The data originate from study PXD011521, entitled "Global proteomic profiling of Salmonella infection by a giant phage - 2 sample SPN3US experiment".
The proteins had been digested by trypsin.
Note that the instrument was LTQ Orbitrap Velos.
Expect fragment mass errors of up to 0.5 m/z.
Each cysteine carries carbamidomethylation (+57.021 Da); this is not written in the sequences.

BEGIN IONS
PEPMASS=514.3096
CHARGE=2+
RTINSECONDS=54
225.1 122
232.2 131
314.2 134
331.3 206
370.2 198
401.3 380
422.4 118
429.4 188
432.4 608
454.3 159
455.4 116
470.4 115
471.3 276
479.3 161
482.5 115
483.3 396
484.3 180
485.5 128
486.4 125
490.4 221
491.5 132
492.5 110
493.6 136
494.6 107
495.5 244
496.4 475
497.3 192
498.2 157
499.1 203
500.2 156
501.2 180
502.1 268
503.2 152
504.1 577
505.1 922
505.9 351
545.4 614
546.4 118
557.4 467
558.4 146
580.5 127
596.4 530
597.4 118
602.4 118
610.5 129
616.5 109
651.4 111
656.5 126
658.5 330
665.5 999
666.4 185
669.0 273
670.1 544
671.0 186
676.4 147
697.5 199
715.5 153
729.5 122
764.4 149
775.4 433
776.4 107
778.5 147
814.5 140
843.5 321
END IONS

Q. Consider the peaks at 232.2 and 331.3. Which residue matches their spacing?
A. The separation is 99.1, consistent with valine (V) at residue mass 99.1.

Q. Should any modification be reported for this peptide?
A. No reportable modification.

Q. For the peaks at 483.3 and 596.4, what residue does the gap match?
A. The gap comes to 113.1. The residue that fits is leucine or isoleucine (L/I), residue mass 113.1.

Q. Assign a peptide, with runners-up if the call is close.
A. AINALLTVGR
Estimated probability: 90%

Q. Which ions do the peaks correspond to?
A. 232.2 = y2, 314.2 = y3-17, 331.3 = y3, 370.2 = b4, 422.4 = y8^2, 432.4 = y4, 483.3 = b5, 505.1 = p-18^2, 545.4 = y5, 546.4 = y5+i, 596.4 = b6, 597.4 = b6+i, 658.5 = y6, 697.5 = b7, 729.5 = y7, 778.5 = b8-18, 843.5 = y8

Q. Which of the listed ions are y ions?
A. y2, y3, y4, y5, y6, y7 and y8.

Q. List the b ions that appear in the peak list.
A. b4, b5, b6 and b7.